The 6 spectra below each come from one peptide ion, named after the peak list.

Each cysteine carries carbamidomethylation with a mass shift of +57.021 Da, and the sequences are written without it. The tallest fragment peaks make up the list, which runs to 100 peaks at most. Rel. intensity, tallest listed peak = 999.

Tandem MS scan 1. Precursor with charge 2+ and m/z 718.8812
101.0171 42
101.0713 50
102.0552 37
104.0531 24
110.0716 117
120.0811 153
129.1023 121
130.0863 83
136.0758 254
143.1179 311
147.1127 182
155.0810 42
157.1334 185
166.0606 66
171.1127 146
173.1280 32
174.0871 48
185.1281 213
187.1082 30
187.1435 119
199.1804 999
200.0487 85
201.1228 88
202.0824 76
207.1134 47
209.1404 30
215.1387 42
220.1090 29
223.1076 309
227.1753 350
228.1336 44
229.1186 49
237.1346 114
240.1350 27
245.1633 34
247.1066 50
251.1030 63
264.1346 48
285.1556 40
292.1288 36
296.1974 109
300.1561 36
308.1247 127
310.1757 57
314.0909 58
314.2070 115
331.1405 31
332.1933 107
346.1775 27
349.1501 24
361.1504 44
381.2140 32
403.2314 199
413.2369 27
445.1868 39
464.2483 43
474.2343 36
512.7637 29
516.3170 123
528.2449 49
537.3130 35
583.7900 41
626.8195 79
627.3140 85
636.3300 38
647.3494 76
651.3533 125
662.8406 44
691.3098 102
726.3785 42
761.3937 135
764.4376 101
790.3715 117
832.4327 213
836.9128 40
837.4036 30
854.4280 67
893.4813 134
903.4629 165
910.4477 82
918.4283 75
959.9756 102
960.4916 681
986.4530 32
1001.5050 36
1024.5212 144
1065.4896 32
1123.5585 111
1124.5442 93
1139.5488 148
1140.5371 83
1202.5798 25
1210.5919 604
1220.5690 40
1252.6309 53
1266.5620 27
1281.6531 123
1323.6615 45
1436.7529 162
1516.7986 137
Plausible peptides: {"LISYGAANMLAGQK": "high"}
Precursor mass error: -1.0 ppm; Protein: Synaptic vesicle membrane protein VAT-1 homolog (vat1, Q8JFV8); Precursor neutral mass: 1435.748 Da; Residues whose order the peaks leave open: G12-Q13
Assignments:
Imm-Q: 101.0713
Imm-M: 104.0531
y1-H2O: 129.1023
y1-NH3: 130.0863
Imm-Y: 136.0758
y1: 147.1127
int(LA-CO): 157.1334
int(IS-CO): 173.1280
int(LA): 185.1281
a2: 199.1804
int(IS): 201.1228
int(SY-CO): 223.1076
b2: 227.1753
int(SY): 251.1030
int(YGA): 292.1288
b3-H2O: 296.1974
int(SYG): 308.1247
b3: 314.2070
y3: 332.1933
y4: 403.2314
y5: 516.3170
y6: 647.3494
y7: 761.3937
y8: 832.4327
y9: 903.4629
y10: 960.4916
y11: 1123.5585
y12: 1210.5919
y13: 1323.6615
precursor: 1436.7529

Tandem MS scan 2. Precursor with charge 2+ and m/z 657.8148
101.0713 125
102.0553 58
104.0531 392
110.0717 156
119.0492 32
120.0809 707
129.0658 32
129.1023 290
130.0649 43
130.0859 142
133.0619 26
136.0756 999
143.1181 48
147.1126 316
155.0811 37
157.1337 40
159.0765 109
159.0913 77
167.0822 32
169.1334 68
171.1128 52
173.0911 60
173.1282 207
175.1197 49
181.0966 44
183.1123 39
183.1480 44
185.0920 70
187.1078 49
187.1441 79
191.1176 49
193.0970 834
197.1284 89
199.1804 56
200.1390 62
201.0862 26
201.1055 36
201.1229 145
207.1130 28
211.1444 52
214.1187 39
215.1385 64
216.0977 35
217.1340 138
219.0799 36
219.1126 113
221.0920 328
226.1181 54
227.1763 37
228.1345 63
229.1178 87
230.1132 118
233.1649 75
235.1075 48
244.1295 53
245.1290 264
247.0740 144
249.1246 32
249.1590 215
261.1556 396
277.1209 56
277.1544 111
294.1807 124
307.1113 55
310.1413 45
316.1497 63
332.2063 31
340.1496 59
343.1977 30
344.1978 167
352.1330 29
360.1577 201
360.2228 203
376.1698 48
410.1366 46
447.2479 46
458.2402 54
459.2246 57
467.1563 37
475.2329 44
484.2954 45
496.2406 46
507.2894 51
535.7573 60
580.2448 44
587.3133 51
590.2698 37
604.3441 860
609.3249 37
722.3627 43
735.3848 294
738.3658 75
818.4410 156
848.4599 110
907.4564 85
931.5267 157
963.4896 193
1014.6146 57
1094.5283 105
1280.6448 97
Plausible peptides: {"GYMDLMPFVNK": "high"}
Precursor mass error: +0.2 ppm; Protein: Thioredoxin-like 1 (txnl1, F6NTA0); Precursor neutral mass: 1313.615 Da; Residues whose order the peaks leave open: G1-Y2
Assignments:
Imm-M: 104.0531
Imm-F: 120.0809
y1-H2O: 129.1023
y1-NH3: 130.0859
Imm-Y: 136.0756
y1: 147.1126
a2: 193.0970
int(DL-CO): 201.1229
int(VN): 214.1187
int(MD-CO): 219.0799
b2: 221.0920
int(DL): 229.1178
y2-NH3: 244.1295
int(LM): 245.1290
int(MD): 247.0740
y2: 261.1556
y3-NH3: 343.1977
int(PFV): 344.1978
b3: 352.1330
int(MDL): 360.1577
y3: 360.2228
int(MPF): 376.1698
int(YMD): 410.1366
int(PFVN): 458.2402
b4: 467.1563
int(MPFV): 475.2329
y4: 507.2894
b5: 580.2448
y5-NH3: 587.3133
y5: 604.3441
y6: 735.3848
y7: 848.4599
y8: 963.4896
y9: 1094.5283

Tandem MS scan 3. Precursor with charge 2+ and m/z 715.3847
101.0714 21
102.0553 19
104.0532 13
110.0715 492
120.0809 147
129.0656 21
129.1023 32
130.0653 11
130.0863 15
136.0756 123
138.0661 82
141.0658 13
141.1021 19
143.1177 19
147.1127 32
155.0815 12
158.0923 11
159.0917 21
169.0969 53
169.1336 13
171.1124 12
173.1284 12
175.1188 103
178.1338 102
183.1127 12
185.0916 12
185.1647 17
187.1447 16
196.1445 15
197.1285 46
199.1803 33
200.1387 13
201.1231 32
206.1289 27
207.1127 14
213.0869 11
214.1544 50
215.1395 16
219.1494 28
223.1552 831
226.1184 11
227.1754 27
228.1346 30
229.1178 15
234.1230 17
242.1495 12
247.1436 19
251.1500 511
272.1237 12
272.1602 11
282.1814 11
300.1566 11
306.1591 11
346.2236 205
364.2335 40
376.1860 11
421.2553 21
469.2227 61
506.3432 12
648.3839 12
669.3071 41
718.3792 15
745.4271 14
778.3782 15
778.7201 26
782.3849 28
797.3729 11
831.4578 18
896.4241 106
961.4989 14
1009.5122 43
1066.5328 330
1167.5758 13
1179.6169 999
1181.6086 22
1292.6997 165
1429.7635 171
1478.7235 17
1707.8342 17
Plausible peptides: {"HILGLNIAEYMR": "high"}
Precursor mass error: +0.1 ppm; Protein: Large ribosomal subunit protein uL18 (rpl5b, Q6IQB1); Precursor neutral mass: 1428.755 Da; Residues whose order the peaks leave open: A8-E9
Assignments:
Imm-E: 102.0553
Imm-M: 104.0532
Imm-H: 110.0715
Imm-Y: 136.0756
int(LG-CO): 143.1177
y1-NH3: 158.0923
int(LG): 171.1124
y1: 175.1188
int(IL-CO): 199.1803
int(LN-CO): 200.1387
a2: 223.1552
int(IL): 227.1754
int(LN): 228.1346
b2: 251.1500
y2: 306.1591
b3-H2O: 346.2236
b3: 364.2335
b4: 421.2553
y3: 469.2227
b6: 648.3839
y5: 669.3071
y6: 782.3849
y7: 896.4241
y8: 1009.5122
y9: 1066.5328
y10: 1179.6169
y11: 1292.6997
precursor: 1429.7635

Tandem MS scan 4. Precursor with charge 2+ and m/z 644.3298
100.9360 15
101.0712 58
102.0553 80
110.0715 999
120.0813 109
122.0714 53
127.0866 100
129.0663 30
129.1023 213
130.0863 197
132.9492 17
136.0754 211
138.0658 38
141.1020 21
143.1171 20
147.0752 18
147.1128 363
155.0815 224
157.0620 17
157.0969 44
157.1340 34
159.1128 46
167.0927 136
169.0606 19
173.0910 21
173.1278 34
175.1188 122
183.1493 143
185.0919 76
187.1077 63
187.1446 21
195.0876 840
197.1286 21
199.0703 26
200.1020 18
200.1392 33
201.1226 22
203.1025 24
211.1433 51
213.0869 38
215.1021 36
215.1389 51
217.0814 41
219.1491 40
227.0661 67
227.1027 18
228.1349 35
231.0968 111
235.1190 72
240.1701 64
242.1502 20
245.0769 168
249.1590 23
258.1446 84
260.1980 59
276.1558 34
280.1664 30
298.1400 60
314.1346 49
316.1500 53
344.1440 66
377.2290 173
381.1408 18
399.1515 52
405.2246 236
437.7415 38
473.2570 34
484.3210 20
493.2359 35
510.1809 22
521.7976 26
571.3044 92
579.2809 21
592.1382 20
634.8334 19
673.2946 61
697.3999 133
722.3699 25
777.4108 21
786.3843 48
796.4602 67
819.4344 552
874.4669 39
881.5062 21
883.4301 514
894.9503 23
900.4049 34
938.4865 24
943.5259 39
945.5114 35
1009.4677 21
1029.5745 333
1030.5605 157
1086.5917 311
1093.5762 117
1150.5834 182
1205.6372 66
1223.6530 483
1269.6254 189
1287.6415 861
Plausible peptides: {"HGPIPLSTYM(ox)R": "high"}
Precursor mass error: +0.7 ppm; Protein: Large ribosomal subunit protein eL21 (rpl21, Q6IQQ0); Precursor neutral mass: 1286.645 Da; Residues whose order the peaks leave open: P3-I4, S7-M10
Assignments:
Imm-H: 110.0715
Imm-Y: 136.0754
a2: 167.0927
y1: 175.1188
b2: 195.0876
a4: 377.2290
b4: 405.2246
y5: 673.2946
y6: 786.3843
y7-CH4SO: 819.4344
y7: 883.4301
y9-CH4SO: 1029.5745
y10-CH4SO: 1086.5917
y9: 1093.5762
y10: 1150.5834

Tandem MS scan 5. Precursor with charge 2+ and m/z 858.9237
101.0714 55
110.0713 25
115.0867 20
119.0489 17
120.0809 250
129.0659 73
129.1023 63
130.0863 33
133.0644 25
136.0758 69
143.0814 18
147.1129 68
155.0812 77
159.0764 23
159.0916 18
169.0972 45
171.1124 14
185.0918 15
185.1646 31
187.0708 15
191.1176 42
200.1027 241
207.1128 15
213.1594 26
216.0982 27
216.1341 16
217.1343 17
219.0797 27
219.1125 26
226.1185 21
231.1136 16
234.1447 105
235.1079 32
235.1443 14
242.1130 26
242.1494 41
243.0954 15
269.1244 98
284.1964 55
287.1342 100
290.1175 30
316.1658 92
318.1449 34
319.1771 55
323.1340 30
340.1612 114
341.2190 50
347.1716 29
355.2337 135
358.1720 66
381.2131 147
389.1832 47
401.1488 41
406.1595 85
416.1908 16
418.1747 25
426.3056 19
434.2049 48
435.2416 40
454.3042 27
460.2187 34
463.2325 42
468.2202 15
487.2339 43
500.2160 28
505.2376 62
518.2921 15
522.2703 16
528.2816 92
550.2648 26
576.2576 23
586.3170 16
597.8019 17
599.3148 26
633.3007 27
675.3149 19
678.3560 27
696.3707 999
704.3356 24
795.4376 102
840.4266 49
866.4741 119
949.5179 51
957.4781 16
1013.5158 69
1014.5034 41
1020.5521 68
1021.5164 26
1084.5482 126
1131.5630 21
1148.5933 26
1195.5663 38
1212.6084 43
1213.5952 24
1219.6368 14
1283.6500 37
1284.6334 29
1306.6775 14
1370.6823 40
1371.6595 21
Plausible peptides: {"GAAFSAQAM(ox)AVPAFFSK": "high"}
Precursor mass error: -0.7 ppm; Protein: Green-sensitive opsin-1 (opn1mw1, Q9W6A5); Precursor neutral mass: 1715.833 Da; Residues whose order the peaks leave open: G1-A2
Assignments:
a2: 101.0714
int(AA-CO): 115.0867
Imm-F: 120.0809
b2: 129.0659
y1-H2O: 129.1023
y1-NH3: 130.0863
int(AA): 143.0814
y1: 147.1129
int(SA): 159.0764
int(PA): 169.0972
int(AV): 171.1124
int(AF-CO): 191.1176
b3: 200.1027
int(FS-CO): 207.1128
y2-H2O: 216.1341
int(AM(ox)): 219.0797
int(AF): 219.1125
y2: 234.1447
int(FS): 235.1079
int(SAQ-H2O): 269.1244
int(SAQ): 287.1342
int(AM(ox)A): 290.1175
int(PAF): 316.1658
a4: 319.1771
b4: 347.1716
int(SAQA): 358.1720
y3: 381.2131
int(AM(ox)AV): 389.1832
b5-H2O: 416.1908
int(AQAM(ox)): 418.1747
b5: 434.2049
int(PAFF): 463.2325
b6-H2O: 487.2339
b6: 505.2376
y4: 528.2816
int(PAFFS): 550.2648
y11-H2O²⁺: 597.8019
y5: 599.3148
b7: 633.3007
y6-H2O: 678.3560
y6: 696.3707
b8: 704.3356
y7: 795.4376
y8: 866.4741
y9-CH4SO: 949.5179
b11-CH4SO: 957.4781
y9: 1013.5158
y10-CH4SO: 1020.5521
y10: 1084.5482
y11: 1212.6084
y12: 1283.6500
y13-CH4SO: 1306.6775
y13: 1370.6823

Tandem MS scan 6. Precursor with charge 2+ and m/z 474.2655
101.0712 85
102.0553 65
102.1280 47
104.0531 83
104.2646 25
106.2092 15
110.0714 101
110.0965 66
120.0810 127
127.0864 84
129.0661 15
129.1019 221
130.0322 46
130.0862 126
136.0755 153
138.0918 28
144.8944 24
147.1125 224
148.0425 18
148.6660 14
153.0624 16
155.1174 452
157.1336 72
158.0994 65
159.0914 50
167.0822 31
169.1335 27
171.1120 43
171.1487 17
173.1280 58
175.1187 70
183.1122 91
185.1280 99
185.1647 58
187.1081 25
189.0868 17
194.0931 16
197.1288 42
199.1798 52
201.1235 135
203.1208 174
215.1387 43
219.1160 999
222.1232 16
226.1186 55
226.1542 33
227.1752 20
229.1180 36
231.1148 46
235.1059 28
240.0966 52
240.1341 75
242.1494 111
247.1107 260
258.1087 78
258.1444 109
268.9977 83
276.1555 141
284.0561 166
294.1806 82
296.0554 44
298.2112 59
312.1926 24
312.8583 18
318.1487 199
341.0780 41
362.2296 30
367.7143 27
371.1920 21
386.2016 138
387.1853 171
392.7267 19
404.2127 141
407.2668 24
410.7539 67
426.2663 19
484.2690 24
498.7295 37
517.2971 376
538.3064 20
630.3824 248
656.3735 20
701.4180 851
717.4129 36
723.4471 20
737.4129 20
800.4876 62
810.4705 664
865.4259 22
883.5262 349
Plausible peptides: {"M(ox)VALLQEK": "high"}
Precursor mass error: +0.7 ppm; Precursor neutral mass: 946.516 Da; Residues whose order the peaks leave open: none
Assignments:
Imm-Q: 101.0712
Imm-E: 102.0553
Imm-M: 104.0531
y1-H2O: 129.1019
y1-NH3: 130.0862
y1: 147.1125
int(AL-CO): 157.1336
int(VA): 171.1120
b2-CH4SO: 183.1122
int(AL): 185.1280
int(LL-CO): 199.1798
a2: 219.1160
int(LL): 227.1752
int(QE-H2O): 240.0966
int(LQ): 242.1494
b2: 247.1107
int(QE): 258.1087
y2-H2O: 258.1444
y2: 276.1555
int(ALL): 298.2112
b3: 318.1487
int(LQE): 371.1920
y3-H2O: 386.2016
y3-NH3: 387.1853
y3: 404.2127
y4: 517.2971
y5: 630.3824
y6: 701.4180
b7-CH4SO: 737.4129
y7: 800.4876

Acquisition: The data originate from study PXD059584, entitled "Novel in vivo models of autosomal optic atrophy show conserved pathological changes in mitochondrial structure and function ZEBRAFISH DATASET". Material from Danio rerio was analysed. Protease for the digest: trypsin. The data come from Q Exactive. Processing: isotope clusters collapsed and converted to charge 1; other peaks left as measured.